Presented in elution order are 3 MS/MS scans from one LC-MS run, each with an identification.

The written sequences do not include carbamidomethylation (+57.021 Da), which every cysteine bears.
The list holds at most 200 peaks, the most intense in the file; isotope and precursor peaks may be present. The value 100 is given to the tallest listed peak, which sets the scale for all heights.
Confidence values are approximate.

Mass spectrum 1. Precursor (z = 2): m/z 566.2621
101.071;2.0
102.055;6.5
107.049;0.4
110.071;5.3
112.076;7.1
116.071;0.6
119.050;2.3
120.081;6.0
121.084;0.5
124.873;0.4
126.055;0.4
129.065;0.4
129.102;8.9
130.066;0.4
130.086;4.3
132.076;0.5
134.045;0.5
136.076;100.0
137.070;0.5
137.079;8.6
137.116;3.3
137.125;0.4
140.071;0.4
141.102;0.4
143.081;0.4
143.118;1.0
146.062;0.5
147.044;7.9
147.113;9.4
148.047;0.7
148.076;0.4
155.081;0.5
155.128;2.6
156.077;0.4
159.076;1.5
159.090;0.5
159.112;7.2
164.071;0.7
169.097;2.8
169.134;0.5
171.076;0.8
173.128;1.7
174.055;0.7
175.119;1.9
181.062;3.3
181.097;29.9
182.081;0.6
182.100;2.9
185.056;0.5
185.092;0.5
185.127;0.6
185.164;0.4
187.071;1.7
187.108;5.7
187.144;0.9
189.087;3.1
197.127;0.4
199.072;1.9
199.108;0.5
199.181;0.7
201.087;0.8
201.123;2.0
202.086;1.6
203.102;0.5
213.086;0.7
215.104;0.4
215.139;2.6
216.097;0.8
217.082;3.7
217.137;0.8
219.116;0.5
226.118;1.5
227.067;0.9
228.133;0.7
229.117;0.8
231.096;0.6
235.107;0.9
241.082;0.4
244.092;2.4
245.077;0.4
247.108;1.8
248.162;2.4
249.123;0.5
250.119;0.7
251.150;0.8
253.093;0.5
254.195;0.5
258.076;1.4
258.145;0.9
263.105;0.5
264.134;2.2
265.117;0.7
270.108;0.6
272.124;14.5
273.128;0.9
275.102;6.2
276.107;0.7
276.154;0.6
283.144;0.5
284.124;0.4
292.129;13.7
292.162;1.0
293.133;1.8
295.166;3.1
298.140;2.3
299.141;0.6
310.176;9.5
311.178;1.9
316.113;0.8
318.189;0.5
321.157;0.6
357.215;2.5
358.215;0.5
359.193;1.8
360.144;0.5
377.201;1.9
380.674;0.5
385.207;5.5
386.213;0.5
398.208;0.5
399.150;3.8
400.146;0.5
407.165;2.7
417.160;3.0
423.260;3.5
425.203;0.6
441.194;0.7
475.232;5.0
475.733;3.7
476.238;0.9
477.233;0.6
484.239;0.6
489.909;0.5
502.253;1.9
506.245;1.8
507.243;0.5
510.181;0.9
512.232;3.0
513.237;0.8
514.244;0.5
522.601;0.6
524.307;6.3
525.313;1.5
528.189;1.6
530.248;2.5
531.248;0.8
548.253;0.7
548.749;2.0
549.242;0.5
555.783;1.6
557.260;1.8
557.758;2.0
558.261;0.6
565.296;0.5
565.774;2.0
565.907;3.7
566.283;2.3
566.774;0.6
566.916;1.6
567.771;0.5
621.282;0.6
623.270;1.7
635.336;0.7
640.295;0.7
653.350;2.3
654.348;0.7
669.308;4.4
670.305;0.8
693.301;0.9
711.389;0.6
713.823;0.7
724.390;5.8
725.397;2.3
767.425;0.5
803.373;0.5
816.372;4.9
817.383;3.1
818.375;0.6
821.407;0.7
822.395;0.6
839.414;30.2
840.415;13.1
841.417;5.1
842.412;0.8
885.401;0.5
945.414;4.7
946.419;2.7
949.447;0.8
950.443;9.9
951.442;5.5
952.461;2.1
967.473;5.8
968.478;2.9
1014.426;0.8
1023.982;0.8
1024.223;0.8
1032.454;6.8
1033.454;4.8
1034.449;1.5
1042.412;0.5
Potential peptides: {"YQDAETLYK as its M+1 isotope": "90%", "VSEFYEETK": "5%"}
Calculated monoisotopic mass: 1129.5292 Da
Explained intensity: 54%
Assignments (first sequence):
| m/z | ion |
|---|---|
| 101.071 | immonium Q |
| 102.055 | immonium E |
| 129.102 | y1-18 |
| 130.086 | y1-17 |
| 136.076 | immonium Y |
| 137.079 | immonium Y M+1 |
| 147.113 | y1 |
| 159.076 | int. DA-28 |
| 187.071 | int. DA |
| 187.144 | int. TL-28 |
| 197.127 | int. TL-18 |
| 201.087 | int. AE |
| 203.102 | int. ET-28 |
| 213.086 | int. ET-18 |
| 215.139 | int. TL |
| 216.097 | int. QD-28 |
| 231.096 | int. ET |
| 244.092 | int. QD |
| 264.134 | a2 |
| 275.102 | b2-17 |
| 276.107 | b2-17 M+1 |
| 292.129 | b2 |
| 293.133 | b2 M+1 |
| 310.176 | y2 |
| 311.178 | y2 M+1 |
| 316.113 | int. DAE |
| 417.160 | int. DAET |
| 423.260 | y3 |
| 475.232 | y8-18^2+ |
| 475.733 | y8-18^2+ M+1 |
| 476.238 | y8-18^2+ M+2 |
| 484.239 | y8^2+ |
| 507.243 | int. ETLY |
| 524.307 | y4 |
| 525.313 | y4 M+1 |
| 557.260 | precursor-17^2+ |
| 557.758 | precursor-17^2+ M+1 |
| 558.261 | precursor-17^2+ M+2 |
| 565.774 | precursor^2+ |
| 635.336 | y5-18 |
| 653.350 | y5 |
| 654.348 | y5 M+1 |
| 724.390 | y6 |
| 725.397 | y6 M+1 |
| 821.407 | y7-18 |
| 822.395 | y7-17 |
| 839.414 | y7 |
| 840.415 | y7 M+1 |
| 841.417 | y7 M+2 |
| 950.443 | y8-17 |
| 951.442 | y8-17 M+1 |
| 967.473 | y8 |
| 968.478 | y8 M+1 |

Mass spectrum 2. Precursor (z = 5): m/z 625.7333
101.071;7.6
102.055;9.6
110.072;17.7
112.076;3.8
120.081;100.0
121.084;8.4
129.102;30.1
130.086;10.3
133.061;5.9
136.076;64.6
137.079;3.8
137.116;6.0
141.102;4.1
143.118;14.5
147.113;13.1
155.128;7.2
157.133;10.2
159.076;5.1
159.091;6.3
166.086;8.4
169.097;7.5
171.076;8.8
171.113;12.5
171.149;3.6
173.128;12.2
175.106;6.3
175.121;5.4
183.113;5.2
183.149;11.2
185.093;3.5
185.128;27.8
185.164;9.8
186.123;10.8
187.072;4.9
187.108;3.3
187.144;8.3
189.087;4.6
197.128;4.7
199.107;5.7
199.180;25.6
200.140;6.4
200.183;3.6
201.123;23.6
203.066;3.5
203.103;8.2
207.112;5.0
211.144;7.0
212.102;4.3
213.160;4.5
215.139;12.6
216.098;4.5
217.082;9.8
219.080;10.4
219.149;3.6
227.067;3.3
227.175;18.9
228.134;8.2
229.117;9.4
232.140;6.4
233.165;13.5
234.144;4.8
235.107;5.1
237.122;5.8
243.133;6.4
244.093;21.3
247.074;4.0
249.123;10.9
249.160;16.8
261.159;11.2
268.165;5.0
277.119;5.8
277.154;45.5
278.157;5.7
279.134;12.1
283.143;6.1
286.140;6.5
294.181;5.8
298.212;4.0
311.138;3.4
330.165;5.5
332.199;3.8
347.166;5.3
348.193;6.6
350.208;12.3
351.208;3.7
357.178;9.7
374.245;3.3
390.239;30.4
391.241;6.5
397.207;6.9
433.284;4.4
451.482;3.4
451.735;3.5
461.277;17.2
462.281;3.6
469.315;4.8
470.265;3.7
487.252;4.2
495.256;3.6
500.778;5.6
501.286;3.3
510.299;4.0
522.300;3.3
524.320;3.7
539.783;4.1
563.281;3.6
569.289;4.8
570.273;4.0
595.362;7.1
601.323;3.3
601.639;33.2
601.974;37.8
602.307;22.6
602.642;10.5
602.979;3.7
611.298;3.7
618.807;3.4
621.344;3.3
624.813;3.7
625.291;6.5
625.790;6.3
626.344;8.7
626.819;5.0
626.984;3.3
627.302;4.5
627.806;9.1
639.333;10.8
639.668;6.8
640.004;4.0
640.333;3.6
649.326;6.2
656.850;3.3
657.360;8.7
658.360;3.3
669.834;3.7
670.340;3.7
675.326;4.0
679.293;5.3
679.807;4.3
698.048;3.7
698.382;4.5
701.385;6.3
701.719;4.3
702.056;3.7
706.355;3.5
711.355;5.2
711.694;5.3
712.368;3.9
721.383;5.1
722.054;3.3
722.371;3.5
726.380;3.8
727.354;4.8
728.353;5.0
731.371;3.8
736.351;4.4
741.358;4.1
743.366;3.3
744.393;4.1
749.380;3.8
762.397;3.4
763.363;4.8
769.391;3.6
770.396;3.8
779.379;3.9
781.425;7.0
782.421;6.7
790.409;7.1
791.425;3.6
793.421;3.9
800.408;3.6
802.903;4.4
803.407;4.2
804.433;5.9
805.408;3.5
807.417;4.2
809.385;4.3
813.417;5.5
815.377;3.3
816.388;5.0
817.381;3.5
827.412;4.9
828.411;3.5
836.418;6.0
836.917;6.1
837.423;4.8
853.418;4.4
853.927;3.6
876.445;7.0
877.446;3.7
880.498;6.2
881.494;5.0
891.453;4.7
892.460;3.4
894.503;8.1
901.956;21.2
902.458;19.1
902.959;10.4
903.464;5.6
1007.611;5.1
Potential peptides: {"GKPAVAALGDLTDLPTYEHIQTALSSKDGR": "90%"}
Calculated monoisotopic mass: 3123.6200 Da
Explained intensity: 28%
Assignments:
| m/z | ion |
|---|---|
| 101.071 | immonium Q |
| 102.055 | immonium E |
| 110.072 | immonium H |
| 136.076 | immonium Y |
| 137.079 | immonium Y M+1 |
| 159.091 | y4^3+ |
| 169.097 | b2-17 |
| 175.121 | y1 |
| 186.123 | b2 |
| 232.140 | y2 |
| 268.165 | int. PAV |
| 286.140 | int. LGD |
| 330.165 | int. DLT |
| 347.166 | y3 |
| 357.178 | int. ALGD |
| 524.320 | b6 |
| 569.289 | y15^3+ |
| 595.362 | b7 |
| 601.639 | y16^3+ |
| 601.974 | y16^3+ M+1 |
| 602.307 | y16^3+ M+2 |
| 602.642 | y16^3+ M+3 |
| 639.333 | y17^3+ |
| 639.668 | y17^3+ M+1 |
| 640.004 | y17^3+ M+2 |
| 640.333 | y17^3+ M+3 |
| 649.326 | y6 |
| 656.850 | y12^2+ |
| 701.385 | b15-18^2+ |
| 711.355 | y19^3+ |
| 711.694 | y19^3+ M+1 |
| 712.368 | y13-18^2+ |
| 721.383 | y13^2+ |
| 741.358 | int. PTYEHI |
| 744.393 | y7-18 |
| 762.397 | y7 |
| 802.903 | y14^2+ |
| 803.407 | y14^2+ M+1 |
| 853.418 | y15^2+ |
| 853.927 | y15^2+ M+1 |
| 880.498 | b10 |
| 881.494 | b10 M+1 |
| 891.453 | y25^3+ |
| 901.956 | y16^2+ |
| 902.458 | y16^2+ M+1 |
| 902.959 | y16^2+ M+2 |
| 903.464 | y16^2+ M+3 |

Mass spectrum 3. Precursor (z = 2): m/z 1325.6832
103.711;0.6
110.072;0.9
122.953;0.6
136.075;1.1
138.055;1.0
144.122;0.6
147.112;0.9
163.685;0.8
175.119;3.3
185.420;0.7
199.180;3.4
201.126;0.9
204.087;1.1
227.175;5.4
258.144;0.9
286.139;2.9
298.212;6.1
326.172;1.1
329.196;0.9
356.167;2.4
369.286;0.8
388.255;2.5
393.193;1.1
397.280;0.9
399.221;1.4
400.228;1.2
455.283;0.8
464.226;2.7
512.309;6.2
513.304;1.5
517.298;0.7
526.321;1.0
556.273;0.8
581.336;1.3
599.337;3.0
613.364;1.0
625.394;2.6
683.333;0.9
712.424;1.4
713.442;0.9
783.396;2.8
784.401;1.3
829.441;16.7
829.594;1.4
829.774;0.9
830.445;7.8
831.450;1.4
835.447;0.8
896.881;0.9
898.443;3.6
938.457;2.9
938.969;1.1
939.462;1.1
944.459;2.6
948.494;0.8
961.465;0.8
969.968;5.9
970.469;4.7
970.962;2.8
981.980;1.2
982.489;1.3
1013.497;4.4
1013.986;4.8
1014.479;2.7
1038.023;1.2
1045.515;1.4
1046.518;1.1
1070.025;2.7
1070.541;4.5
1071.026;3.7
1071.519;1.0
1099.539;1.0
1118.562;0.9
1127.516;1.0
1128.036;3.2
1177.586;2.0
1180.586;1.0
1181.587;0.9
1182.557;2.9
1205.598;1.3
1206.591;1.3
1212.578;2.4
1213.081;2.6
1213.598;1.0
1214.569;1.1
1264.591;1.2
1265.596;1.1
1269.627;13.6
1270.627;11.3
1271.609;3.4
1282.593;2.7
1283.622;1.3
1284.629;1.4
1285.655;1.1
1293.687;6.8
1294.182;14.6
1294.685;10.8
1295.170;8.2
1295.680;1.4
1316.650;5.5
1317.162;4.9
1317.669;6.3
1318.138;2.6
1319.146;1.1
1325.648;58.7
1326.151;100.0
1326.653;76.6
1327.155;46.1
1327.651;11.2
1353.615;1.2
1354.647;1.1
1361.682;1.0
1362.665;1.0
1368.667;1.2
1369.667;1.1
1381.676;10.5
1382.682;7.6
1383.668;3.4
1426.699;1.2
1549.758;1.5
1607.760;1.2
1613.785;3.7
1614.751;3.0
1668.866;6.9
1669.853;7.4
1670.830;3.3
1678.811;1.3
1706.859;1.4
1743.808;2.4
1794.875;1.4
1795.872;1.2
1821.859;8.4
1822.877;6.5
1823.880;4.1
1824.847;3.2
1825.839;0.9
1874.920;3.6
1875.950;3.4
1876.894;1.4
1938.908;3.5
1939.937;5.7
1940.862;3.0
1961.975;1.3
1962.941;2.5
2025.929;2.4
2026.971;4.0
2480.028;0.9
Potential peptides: {"LIAVDISPVESTGVSHFATYVAAM[Oxidation]R": "99%"}
Calculated monoisotopic mass: 2649.3472 Da
Explained intensity: 25%
Assignments:
| m/z | ion |
|---|---|
| 110.072 | immonium H |
| 136.075 | immonium Y |
| 175.119 | y1 |
| 199.180 | a2 |
| 227.175 | b2 |
| 258.144 | int. TGV |
| 286.139 | int. AVD |
| 298.212 | b3 |
| 326.172 | int. PVE |
| 329.196 | y3-64 |
| 369.286 | a4 |
| 393.193 | y3 |
| 397.280 | b4 |
| 399.221 | int. IAVD |
| 400.228 | y4-64 |
| 464.226 | y4 |
| 512.309 | b5 |
| 625.394 | b6 |
| 712.424 | b7 |
| 898.443 | y8 |
| 961.465 | y18-17^2+ |
| 969.968 | y18^2+ |
| 970.469 | y18^2+ M+1 |
| 970.962 | y18^2+ M+2 |
| 1013.497 | y19^2+ |
| 1045.515 | y9 |
| 1046.518 | y9 M+1 |
| 1070.025 | y20^2+ |
| 1182.557 | y10 |
| 1205.598 | y11-64 |
| 1206.591 | y11-64 M+1 |
| 1212.578 | y23^2+ |
| 1213.081 | y23^2+ M+1 |
| 1269.627 | y11 |
| 1270.627 | y11 M+1 |
| 1293.687 | precursor-64^2+ |
| 1294.182 | precursor-64^2+ M+1 |
| 1294.685 | precursor-64^2+ M+2 |
| 1316.650 | precursor-18^2+ |
| 1317.162 | precursor-18^2+ M+1 |
| 1317.669 | precursor-18^2+ M+2 |
| 1368.667 | y12 |
| 1369.667 | y12 M+1 |
| 1613.785 | y15 |
| 1678.811 | y16-64 |
| 1824.847 | y17-17 |
| 1825.839 | y17-17 M+1 |
| 1938.908 | y18 |
| 1961.975 | y19-64 |
| 2025.929 | y19 |

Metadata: Organism(s): Homo sapiens. Sample conditions: material: prostate tissue (FFPE); method: Super-SILAC spike-in, Q Exactive; extract: whole cell protein extract, FASP, SAX fractionated. Cleavage enzyme: trypsin. Fragmented by HCD.